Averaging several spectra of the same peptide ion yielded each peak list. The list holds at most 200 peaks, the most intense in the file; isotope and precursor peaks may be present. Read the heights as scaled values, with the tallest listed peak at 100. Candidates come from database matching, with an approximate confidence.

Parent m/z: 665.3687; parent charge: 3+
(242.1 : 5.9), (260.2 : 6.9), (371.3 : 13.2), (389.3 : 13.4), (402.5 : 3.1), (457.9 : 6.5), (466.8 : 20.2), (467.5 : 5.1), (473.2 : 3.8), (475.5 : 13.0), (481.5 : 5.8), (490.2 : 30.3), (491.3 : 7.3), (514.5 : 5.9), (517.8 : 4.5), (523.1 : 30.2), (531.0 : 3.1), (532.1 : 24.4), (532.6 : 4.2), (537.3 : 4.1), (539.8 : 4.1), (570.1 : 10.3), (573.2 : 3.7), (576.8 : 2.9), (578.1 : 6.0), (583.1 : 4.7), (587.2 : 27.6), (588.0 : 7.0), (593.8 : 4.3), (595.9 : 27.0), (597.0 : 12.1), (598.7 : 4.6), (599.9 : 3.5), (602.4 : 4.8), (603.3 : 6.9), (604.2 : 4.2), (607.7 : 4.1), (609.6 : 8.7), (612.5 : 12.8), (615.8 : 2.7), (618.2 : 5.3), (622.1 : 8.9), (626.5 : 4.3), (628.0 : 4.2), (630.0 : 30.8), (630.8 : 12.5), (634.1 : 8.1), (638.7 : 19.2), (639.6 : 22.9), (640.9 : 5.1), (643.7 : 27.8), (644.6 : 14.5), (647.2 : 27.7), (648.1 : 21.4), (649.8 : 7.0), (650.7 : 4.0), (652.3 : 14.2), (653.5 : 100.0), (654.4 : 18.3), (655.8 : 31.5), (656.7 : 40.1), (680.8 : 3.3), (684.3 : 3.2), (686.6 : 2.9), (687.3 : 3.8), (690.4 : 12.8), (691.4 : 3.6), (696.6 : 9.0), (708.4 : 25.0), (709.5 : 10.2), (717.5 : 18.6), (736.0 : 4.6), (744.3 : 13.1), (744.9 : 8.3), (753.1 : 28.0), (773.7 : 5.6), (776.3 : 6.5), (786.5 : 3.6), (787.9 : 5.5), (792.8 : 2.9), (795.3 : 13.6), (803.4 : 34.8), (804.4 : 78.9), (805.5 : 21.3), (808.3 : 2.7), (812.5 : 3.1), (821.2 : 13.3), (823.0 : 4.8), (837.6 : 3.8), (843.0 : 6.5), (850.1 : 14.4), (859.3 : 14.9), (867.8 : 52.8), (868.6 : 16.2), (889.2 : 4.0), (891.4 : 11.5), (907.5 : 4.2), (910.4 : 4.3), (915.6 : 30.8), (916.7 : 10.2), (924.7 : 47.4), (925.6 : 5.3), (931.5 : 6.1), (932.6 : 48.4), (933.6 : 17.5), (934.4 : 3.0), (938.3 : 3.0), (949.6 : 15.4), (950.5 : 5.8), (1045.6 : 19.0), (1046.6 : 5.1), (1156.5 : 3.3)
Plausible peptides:
#1 EHQTLVLQLQSNITELK (confidence 0.99)
Explained intensity: 43% | Bonds covered: 10 of 16 | Taxon: Schizosaccharomyces pombe
Fragment ions: 804.4 -> y7 | 867.8 -> b15^2+ | 932.6 -> y8 | 924.7 -> b16^2+ | 803.4 -> b14^2+ | 490.2 -> y4 | 523.1 -> y9^2+ or b9-18^2+ | 753.1 -> b13^2+ | 595.9 -> b10^2+ | 708.4 -> b6 | 532.1 -> b9^2+ | 639.6 -> b11^2+ | 805.5 -> y7 13C | 1045.6 -> y9 | 717.5 -> y6 | 933.6 -> y8 13C | 949.6 -> b8 | 389.3 -> y3 | 371.3 -> y3-18 | 475.5 -> b8^2+ | 690.4 -> b6-18 | 709.5 -> b6 13C | 696.6 -> b12^2+ | 491.3 -> y4 13C | 603.3 -> y5 | 260.2 -> y2 | 950.5 -> b8 13C | 1046.6 -> y9 13C

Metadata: Material from Schizosaccharomyces pombe was analysed. Fragment ions were generated by CID. Expect fragment mass errors of up to 0.5 m/z.